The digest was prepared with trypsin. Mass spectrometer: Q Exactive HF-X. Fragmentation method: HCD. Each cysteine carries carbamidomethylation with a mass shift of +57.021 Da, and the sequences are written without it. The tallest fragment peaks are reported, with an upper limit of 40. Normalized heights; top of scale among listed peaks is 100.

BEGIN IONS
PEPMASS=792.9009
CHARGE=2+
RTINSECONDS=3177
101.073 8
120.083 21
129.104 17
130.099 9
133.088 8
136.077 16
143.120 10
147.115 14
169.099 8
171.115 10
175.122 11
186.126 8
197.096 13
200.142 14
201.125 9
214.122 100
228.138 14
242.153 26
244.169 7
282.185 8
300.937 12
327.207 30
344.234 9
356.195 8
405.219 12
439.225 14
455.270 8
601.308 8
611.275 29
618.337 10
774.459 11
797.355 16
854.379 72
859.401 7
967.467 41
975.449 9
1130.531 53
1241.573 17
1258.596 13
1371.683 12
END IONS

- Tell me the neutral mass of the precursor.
  The m/z less the proton mass (1.00728), all multiplied by 2, is 1583.787 Da.

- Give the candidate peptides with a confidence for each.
  VNLQYIGWGDYEK, secure

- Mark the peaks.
  y1 (147.115) | y3 (439.225) | y5 (611.275) | y6 (797.355) | y7 (854.379) | y8 (967.467) | y9 (1130.531) | y10 (1258.596) | y11 (1371.683) | b2 (214.122) | b3 (327.207) | b4 (455.270) | b5 (618.337) | y1-H2O (129.104) | y10-NH3 (1241.573) | b2-NH3 (197.096) | b5-NH3 (601.308) | a2 (186.126) | internal-IG-CO (143.120) | internal-IG (171.115) | internal-NL-CO (200.142) | internal-NL (228.138) | internal-LQ (242.153) | internal-NLQ (356.195) | internal-LQY (405.219) | imm. Q (101.073) | imm. Y (136.077)